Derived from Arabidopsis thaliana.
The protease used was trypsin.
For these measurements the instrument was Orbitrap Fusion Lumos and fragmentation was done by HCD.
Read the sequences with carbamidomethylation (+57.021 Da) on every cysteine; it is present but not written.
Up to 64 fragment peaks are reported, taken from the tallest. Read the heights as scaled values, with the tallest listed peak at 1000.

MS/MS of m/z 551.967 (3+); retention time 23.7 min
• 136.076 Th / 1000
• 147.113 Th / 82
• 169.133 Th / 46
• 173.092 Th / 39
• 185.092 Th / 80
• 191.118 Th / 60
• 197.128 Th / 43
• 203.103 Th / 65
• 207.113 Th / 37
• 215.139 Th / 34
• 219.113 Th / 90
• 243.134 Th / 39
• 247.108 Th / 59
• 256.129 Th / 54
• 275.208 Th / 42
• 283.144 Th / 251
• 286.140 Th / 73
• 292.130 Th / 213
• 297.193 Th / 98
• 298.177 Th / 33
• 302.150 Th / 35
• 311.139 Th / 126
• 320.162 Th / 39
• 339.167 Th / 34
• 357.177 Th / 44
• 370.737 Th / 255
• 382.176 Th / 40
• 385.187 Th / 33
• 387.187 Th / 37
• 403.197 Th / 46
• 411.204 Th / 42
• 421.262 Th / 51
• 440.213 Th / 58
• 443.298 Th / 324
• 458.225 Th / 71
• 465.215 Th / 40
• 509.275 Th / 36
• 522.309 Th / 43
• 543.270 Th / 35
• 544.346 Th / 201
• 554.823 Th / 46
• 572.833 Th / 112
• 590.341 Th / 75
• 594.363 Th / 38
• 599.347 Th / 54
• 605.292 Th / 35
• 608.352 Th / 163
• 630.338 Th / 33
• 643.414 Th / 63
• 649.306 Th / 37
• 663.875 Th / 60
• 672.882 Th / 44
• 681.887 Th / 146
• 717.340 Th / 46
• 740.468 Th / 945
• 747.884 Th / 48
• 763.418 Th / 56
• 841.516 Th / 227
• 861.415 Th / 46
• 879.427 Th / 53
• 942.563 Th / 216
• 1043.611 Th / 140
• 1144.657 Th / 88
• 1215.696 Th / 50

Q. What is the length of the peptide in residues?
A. Residues: 16.

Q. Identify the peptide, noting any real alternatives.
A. GAYFATTTTPVTPAKK [0.99]

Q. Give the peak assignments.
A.
* 147.113 = y1
* 275.208 = y2
* 443.298 = y4
* 544.346 = y5
* 643.414 = y6
* 740.468 = y7
* 370.737 = y7²⁺
* 841.516 = y8
* 421.262 = y8²⁺
* 942.563 = y9
* 1043.611 = y10
* 522.309 = y10²⁺
* 1144.657 = y11
* 572.833 = y11²⁺
* 1215.696 = y12
* 608.352 = y12²⁺
* 681.887 = y13²⁺
* 763.418 = y14²⁺
* 292.130 = b3
* 599.347 = y12-H2O²⁺
* 672.882 = y13-H2O²⁺
* 169.133 = int. PV-CO
* 173.092 = int. AT
* 185.092 = int. TT-H2O
* 191.118 = int. FA-CO
* 197.128 = int. PV
* 203.103 = int. TT
* 219.113 = int. FA
* 283.144 = int. YF-CO
* 297.193 = int. PAK
* 298.177 = int. TPV
* 302.150 = int. FAT-H2O
* 311.139 = int. YF
* 320.162 = int. FAT
* 382.176 = int. AYF
* 594.363 = int. PVTPAK
* 136.076 = imm Y

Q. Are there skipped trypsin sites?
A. No cut occurred after K15, so the count is 1.